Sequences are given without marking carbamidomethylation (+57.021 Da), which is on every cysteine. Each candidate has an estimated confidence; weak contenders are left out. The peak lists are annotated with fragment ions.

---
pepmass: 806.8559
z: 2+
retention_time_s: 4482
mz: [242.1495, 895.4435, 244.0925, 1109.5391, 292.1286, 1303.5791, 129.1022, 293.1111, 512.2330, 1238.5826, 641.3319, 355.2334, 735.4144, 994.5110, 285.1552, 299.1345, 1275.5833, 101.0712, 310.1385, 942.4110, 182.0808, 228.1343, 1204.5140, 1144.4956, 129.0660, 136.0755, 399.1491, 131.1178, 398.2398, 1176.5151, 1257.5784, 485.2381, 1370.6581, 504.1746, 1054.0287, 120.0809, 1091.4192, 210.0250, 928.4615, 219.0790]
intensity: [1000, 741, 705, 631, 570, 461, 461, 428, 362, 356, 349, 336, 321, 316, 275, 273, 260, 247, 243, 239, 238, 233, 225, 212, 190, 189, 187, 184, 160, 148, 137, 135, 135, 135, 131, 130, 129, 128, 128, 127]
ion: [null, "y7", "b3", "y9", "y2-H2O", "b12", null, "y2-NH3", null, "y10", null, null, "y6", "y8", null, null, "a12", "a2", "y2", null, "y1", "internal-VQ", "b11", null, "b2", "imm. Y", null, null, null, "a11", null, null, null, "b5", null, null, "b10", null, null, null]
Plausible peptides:
* GADMEDVCGRLVQY, probability 0.99
Modifications: only the fixed ones
Error: -3.0 ppm
Intensity explained: 57%
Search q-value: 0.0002
Source protein: Apolipoprotein E (APOE, P02649)
Protein positions: 123-136
Measured neutral mass: 1611.697 Da

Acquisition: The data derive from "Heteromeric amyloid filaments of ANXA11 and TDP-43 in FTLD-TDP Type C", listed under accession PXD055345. Sample: Homo sapiens. Sample details: material: prefrontal cortex, sarkosyl-insoluble filament extract; clinical group: FTLD-TDP type C; extract: sarkosyl-insoluble, chymotrypsin digest; fraction: 2. The protein sample was treated with chymotrypsin for digestion. Recorded with HCD fragmentation (instrument: Q Exactive Plus).